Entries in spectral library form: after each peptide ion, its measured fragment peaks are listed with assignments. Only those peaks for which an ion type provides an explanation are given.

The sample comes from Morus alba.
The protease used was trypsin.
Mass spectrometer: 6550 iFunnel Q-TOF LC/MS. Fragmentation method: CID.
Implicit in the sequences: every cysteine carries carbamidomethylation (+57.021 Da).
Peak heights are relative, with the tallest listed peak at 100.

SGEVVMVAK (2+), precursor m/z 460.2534
mz[547.324] = 100 <y5>
mz[274.103] = 90 <b3>
mz[451.243] = 73 <p-H2O(2+)>
mz[646.394] = 68 <y6>
mz[448.255] = 46 <y4>
mz[102.054] = 46 <immonium E>
mz[187.070] = 42 <GE internal>
mz[60.045] = 37 <a1>
mz[72.080] = 37 <immonium V>
mz[145.062] = 34 <b2>
mz[104.051] = 31 <immonium M>
mz[373.173] = 27 <b4>
mz[147.111] = 23 <y1>
mz[416.729] = 23 <y8(2+)>
mz[117.066] = 21 <a2>
mz[218.149] = 17 <y2>
mz[429.252] = 16 <VVMV internal>
mz[345.175] = 15 <a4>
mz[775.442] = 15 <y7>
Posterior probability: 90%

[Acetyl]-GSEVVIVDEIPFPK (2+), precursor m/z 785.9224
mz[415.181] = 100 <b4>
mz[514.248] = 58 <b5>
mz[488.284] = 53 <y4>
mz[316.112] = 52 <b3>
mz[244.163] = 46 <y2>
mz[102.054] = 38 <immonium E>
mz[298.102] = 37 <b3-H2O>
mz[627.329] = 34 <b6>
mz[845.437] = 29 <y7>
mz[945.519] = 23 <y8 M+1>
mz[1057.589] = 22 <y9>
mz[944.512] = 21 <y8>
mz[726.395] = 20 <b7>
mz[1083.548] = 19 <b10>
mz[147.112] = 17 <y1>
mz[86.095] = 17 <immonium L/I>
mz[1156.653] = 15 <y10>
mz[970.453] = 15 <b9>
mz[397.167] = 15 <b4-H2O>
mz[72.080] = 14 <immonium V>
mz[358.160] = 13 <DEI internal>
mz[387.186] = 13 <a4>
mz[120.080] = 11 <immonium F>
mz[601.371] = 10 <y5>
Posterior probability: 99%